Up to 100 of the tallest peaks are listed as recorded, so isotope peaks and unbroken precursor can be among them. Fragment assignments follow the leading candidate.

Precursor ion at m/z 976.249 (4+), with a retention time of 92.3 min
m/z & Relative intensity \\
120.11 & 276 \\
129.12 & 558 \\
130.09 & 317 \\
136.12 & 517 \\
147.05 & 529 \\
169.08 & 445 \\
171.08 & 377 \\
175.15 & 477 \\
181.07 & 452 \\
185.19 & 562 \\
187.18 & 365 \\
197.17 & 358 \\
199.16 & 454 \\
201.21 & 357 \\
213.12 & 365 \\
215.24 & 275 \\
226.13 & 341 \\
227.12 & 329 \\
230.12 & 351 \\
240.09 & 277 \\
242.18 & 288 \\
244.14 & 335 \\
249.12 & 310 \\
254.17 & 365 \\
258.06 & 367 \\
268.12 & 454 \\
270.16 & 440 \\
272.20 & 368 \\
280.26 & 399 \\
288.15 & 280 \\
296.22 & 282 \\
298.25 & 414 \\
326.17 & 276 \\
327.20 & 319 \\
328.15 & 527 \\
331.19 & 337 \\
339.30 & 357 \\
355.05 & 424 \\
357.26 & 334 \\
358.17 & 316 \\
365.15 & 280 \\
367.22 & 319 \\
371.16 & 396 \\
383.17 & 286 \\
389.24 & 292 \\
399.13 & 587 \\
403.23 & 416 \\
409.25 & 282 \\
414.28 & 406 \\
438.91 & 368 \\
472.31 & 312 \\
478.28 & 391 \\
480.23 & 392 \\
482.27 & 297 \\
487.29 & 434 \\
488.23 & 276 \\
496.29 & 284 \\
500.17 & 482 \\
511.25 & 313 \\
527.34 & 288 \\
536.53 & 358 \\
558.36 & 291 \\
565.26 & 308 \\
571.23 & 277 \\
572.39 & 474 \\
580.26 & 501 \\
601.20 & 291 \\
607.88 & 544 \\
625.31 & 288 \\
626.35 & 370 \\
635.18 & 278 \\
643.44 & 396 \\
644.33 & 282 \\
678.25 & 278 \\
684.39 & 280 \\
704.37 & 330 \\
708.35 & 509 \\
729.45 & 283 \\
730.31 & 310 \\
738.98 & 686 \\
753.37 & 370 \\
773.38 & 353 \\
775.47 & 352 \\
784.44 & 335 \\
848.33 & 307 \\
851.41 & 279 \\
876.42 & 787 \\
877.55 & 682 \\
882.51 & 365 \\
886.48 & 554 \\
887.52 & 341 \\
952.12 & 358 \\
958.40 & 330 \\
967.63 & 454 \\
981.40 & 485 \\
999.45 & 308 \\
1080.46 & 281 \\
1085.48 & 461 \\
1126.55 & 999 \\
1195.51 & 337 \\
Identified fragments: 147.05 is y1 | 331.19 is y3 | 478.28 is y4 | 296.22 is y5++ | 704.37 is y6 | 775.47 is y7 | 254.17 is b2 | 580.26 is b5 | 708.35 is b6 | 876.42 is b8 | 438.91 is b8++ | 572.39 is b11++ | 643.44 is b13++ | 952.12 is b18++ | 242.18 is y2-H2O | 226.13 is a2 | 129.12 is a1 or y1-H2O
Putative peptide: RPNPDQPAPVAAATQQEMILPTVPDDATSDAIIM[Oxidation]AIK [very strong]
PTMs: oxidation on M34
Calculated mass: 3900.9601 Da
Matched intensity: 19%
From protein: Uncharacterized protein (SPN3US_0039, G5DED2)
Position in protein: 14-50
Protein's organism: Salmonella phage
Observed mass: 3900.967 Da
Order taken from the database: R1-P2, N3-D5, P7-A8, P9-A11, T14-M18, I19-D30, A35-I36

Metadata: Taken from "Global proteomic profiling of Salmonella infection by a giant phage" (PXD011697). The sample derives from Salmonella phage SPN3US. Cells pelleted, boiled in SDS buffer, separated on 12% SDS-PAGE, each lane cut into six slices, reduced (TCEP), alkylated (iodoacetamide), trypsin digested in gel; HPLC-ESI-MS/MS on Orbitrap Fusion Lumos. Recorded for this sample: material: cells; medium: M9CA medium with glucose. The protein sample was treated with trypsin for digestion. Data were collected on Orbitrap Fusion Lumos. Low-resolution MS/MS; allow 0.5 m/z on fragment masses.